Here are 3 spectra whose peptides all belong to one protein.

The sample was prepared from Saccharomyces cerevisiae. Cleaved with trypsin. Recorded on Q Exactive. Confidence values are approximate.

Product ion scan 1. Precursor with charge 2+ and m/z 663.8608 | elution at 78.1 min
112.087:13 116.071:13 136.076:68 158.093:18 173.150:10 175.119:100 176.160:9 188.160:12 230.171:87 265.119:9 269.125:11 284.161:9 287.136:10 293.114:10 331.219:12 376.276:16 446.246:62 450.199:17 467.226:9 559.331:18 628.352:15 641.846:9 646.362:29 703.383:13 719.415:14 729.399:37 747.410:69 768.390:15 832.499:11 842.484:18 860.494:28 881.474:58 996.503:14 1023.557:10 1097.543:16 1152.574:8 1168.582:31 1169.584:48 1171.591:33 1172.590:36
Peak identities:
- y1, 175.119
- y3, 467.226
- y6, 768.390
- y7, 881.474
- y8, 996.503
- b1, 331.219
- b2, 446.246
- b3, 559.331
- b4, 646.362
- b5, 747.410
- b6, 860.494
- b7, 1023.557
- y1-NH3, 158.093
- y2-NH3, 287.136
- y3-NH3, 450.199
- b4-H2O, 628.352
- b5-H2O, 729.399
- b6-H2O, 842.484
- a5, 719.415
- a6, 832.499
- internal YE-CO, 265.119
- internal YE, 293.114
- imm. R-NH3, 112.087
- imm. Y, 136.076
- whole tag, 230.171
Leading candidate: (tmt)-TDLSTIYER (prob. 99%)

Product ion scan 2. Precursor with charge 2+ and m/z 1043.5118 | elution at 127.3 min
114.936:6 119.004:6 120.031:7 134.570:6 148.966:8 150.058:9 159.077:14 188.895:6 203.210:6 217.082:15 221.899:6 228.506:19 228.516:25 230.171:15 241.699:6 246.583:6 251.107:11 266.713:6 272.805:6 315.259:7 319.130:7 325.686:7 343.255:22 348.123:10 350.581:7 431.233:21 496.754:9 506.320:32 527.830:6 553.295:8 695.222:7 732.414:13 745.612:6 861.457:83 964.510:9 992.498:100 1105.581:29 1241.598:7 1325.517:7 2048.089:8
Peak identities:
- y1, 150.058
- y2, 251.107
- b1, 343.255
- b2, 506.320
- b4, 732.414
- b5, 861.457
- b6, 992.498
- b7, 1105.581
- y3-H2O, 348.123
- a1, 315.259
- internal TG, 159.077
- internal DT, 217.082
- whole tag, 230.171
Leading candidate: (tmt)-IYPEEMISTGVSAIDTM (prob. 99%)

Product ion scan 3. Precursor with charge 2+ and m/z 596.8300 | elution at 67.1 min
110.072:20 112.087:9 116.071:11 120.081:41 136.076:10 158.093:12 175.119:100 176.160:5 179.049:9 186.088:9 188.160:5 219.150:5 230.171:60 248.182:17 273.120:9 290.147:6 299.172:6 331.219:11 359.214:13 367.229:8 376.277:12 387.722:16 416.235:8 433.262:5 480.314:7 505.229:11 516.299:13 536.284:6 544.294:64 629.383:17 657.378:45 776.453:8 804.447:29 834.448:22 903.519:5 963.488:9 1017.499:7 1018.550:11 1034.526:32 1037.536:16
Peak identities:
- y1, 175.119
- y2, 290.147
- y4, 536.284
- y7, 834.448
- b1, 359.214
- b2, 416.235
- b3, 544.294
- b4, 657.378
- b5, 804.447
- b6, 903.519
- b7, 1018.550
- y1-NH3, 158.093
- y2-NH3, 273.120
- a1, 331.219
- a3, 516.299
- a4, 629.383
- a5, 776.453
- internal GQ, 186.088
- internal GQI, 299.172
- imm. R-NH3, 112.087
- imm. F, 120.081
- whole tag, 230.171
Leading candidate: (tmt)-EGQIFVDR (prob. 99%)

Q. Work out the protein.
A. V-type proton ATPase subunit B (VMA2, P16140).

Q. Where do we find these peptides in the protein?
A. IYPEEMISTGVSAIDTM (145-161), TDLSTIYER (310-318), EGQIFVDR (355-362).

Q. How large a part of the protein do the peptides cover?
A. 34 of its 517 residues (7%).